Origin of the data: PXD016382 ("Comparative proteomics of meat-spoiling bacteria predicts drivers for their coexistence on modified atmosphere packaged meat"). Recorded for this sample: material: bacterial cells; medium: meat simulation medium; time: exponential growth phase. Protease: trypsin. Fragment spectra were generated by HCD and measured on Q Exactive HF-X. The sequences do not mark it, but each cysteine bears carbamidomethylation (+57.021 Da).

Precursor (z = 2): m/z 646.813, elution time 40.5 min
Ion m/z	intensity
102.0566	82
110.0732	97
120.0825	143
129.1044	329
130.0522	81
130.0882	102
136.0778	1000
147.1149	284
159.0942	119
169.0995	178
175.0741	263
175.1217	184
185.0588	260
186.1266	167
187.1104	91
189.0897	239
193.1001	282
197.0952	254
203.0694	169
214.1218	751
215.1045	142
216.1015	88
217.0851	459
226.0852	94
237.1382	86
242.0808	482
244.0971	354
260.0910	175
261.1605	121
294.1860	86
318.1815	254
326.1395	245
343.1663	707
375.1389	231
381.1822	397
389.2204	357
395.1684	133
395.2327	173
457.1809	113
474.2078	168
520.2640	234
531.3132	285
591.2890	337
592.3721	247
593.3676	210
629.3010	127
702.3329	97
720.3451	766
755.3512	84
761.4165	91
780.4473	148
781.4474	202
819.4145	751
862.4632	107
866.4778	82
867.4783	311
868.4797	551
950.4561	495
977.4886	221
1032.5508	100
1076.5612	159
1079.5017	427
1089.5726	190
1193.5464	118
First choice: VNEMVEAMAGNK
Match probability: 99%
Calculated mass: 1291.5901 Da
Matched intensity: 47%
Backbone bonds with an ion: 10 of 11
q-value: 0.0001
Measured neutral mass: 1291.611 Da
Order taken from the database: E6-A7
Fragment matches:
- y7, 720.3451
- b2, 214.1218
- y8, 819.4145
- b3, 343.1663
- y9, 950.4561
- y10, 1079.5017
- y4, 389.2204
- internal NE, 244.0971
- y1-H2O, 129.1044
- y1, 147.1149
- b2-NH3, 197.0952
- y3, 318.1815
- b3-NH3, 326.1395
- y5, 520.2640
- internal NEM, 375.1389
- b4, 474.2078
- a2, 186.1266
- y2, 261.1605
- y11, 1193.5464
- b4-NH3, 457.1809
- y1-NH3, 130.0882
- y7-H2O, 702.3329
- internal NE-H2O, 226.0852
- internal NE-CO, 216.1015
- b7-H2O, 755.3512
- imm. E, 102.0566